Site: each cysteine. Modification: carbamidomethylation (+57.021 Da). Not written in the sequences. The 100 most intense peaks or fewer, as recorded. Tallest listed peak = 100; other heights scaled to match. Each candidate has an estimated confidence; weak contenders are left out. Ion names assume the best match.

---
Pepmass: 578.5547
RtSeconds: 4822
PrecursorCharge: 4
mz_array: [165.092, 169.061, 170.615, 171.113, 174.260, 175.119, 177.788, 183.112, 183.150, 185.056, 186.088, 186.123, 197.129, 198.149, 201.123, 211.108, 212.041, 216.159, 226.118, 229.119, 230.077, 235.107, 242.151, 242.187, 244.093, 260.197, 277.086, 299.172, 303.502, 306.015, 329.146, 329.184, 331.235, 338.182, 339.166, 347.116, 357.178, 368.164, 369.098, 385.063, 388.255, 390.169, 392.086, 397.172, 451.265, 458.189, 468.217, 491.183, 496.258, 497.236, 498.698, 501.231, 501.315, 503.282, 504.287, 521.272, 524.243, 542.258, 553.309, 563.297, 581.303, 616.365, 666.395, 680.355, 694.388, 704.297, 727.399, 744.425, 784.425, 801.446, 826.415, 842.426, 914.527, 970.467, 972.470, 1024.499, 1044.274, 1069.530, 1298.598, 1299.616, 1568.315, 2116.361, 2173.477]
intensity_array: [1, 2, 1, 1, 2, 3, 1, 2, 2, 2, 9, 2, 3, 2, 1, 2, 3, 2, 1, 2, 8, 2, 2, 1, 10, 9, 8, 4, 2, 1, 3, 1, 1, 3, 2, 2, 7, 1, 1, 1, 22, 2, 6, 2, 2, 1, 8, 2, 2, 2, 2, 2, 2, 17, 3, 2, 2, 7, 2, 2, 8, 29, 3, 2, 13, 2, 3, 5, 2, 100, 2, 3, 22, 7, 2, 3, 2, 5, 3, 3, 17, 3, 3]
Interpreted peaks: y2 +LK at 260.20, y3 +A at 331.24, y4 +G at 388.26, y5 +D at 503.28, y6 +L at 616.37, y7 +Q at 744.43, y8 +G at 801.45, y9 +L at 914.53, b4 at 468.22, b5 +L at 581.30, b6 +I at 694.39, b8 +M(+15.99)E at 970.47, b9 +V at 1069.53, b9+++ at 357.18, b11 +DN at 1298.60, y2-H2O at 242.19, y7-NH3 at 727.40, y8-NH3 at 784.43, b2-H2O at 226.12, b5-H2O at 563.30, a5 at 553.31, a6 at 666.40, int LG at 171.11, int GQ at 186.09, int EV-CO at 201.12, int EV-H2O at 211.11, int EV at 229.12, int DN at 230.08, int QL at 242.15, int DGA at 244.09, int M(+15.99)E at 277.09, int LGQ at 299.17, int VDN at 329.15, int SHL at 338.18, int IM(+15.99)E at 390.17, int SHLI at 451.27, int EVDN at 458.19, int M(+15.99)EVD at 491.18, y5 M+1 at 504.29
Leading candidate: DKSHLIM(+15.99)EVDNVLGQLDGALK
Probability correct: 99%
Other possibilities: none close
Formula: C99H167N27O34S; Monoisotopic mass: 2310.1889 Da; Mass error: +0.3 ppm; Explained intensity: 76%; Cleavages seen: 14 of 20; Residues whose order the peaks leave open: D1-H4, M7-E8, D10-N11, L20-K21

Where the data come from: The material is from Schistosoma mansoni. Experimental condition: material: esophageal fragment; time: adult, 45 days after mouse infection. Protease: trypsin.